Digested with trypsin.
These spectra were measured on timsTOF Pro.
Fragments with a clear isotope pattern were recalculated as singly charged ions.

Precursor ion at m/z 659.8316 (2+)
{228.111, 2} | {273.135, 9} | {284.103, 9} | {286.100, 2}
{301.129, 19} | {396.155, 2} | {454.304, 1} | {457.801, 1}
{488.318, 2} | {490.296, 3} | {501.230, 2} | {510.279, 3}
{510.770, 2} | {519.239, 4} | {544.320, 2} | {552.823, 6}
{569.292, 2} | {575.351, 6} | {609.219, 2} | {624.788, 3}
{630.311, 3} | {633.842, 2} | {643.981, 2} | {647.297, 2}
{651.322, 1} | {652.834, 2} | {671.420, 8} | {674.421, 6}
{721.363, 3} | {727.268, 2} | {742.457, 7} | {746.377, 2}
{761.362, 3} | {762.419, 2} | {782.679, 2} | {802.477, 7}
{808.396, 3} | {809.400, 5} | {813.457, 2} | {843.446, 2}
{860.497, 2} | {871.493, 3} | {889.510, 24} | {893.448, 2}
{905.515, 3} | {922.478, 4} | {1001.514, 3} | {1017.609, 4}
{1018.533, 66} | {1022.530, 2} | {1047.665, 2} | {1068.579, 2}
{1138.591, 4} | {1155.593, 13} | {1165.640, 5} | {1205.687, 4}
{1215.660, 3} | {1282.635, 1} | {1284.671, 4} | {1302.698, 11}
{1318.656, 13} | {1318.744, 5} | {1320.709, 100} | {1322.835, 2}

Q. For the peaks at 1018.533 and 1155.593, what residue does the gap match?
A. The separation is 137.060, consistent with histidine (H) at residue mass 137.059.

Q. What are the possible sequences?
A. {"YHPLSAC[Carbamidomethyl]LTTR": "very high"}

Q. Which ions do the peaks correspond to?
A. 490.296 = y4; 721.363 = y6; 808.396 = y7; 1018.533 = y9; 1155.593 = y10; 301.129 = b2; 1001.514 = y9-NH3; 569.292 = y10-H2O^2; 273.135 = a2; 651.322 = prec-NH3^2; 1318.656 = prec

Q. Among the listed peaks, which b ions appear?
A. b2.

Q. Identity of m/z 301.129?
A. Assignment for m/z 301.129: b2, i.e. the first 2 residues (YH), charge 1+.

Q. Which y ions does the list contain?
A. y4, y6, y7, y9 and y10.

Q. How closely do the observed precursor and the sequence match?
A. From the calculated m/z, 659.8323, an error of -1.0 ppm follows.